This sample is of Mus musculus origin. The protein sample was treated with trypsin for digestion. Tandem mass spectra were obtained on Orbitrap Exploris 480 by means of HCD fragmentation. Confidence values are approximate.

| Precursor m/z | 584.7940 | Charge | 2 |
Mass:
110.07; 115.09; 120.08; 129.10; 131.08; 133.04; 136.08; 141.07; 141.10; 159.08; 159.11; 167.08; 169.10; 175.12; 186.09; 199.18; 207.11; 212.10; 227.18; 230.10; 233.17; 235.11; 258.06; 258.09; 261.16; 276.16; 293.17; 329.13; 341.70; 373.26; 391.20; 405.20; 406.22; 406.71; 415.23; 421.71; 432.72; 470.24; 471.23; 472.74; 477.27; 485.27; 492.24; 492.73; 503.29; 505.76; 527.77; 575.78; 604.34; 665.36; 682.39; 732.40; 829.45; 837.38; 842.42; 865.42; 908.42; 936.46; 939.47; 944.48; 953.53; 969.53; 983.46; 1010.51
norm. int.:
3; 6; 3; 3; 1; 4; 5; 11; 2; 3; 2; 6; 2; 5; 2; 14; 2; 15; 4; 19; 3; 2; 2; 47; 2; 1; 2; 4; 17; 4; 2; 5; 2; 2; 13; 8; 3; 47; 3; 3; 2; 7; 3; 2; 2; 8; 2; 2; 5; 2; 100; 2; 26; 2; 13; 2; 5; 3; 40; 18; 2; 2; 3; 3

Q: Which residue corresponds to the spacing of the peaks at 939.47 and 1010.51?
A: Observed difference: 71.04. Matching residue: alanine (A). Residue mass: 71.04.

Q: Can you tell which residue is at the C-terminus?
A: It is arginine (R).

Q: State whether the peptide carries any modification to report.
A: Yes, it carries carbamidomethylation on C5.

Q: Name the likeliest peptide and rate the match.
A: GTAPC[Carbamidomethyl]PPDVVR
Estimated probability: 99%
Next best: none

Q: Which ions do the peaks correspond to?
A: 175.12 y(1) | 373.26 y(3) | 293.17 y(5) 2+ | 682.39 y(6) | 341.70 y(6) 2+ | 842.42 y(7) | 421.71 y(7) 2+ | 939.47 y(8) | 470.24 y(8) 2+ | 1010.51 y(9) | 505.76 y(9) 2+ | 159.08 b(2) | 665.36 y(6)-NH3 | 141.07 b(2)-H2O | 212.10 b(3)-H2O | 131.08 a(2) | 575.78 precursor-H2O 2+ | 141.10 int. AP-CO | 169.10 int. AP | 230.10 int. PC[Carbamidomethyl]-CO | 258.09 int. PC[Carbamidomethyl] | 329.13 int. APC[Carbamidomethyl] | 133.04 immonium C(cam)

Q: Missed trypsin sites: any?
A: No.

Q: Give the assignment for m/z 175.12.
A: The ion y(1) accounts for m/z 175.12: the last residue (R), charge 1+.

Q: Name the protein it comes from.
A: Nascent polypeptide-associated complex subunit alpha, muscle-specific form (Naca, P70670), residues 194 to 204.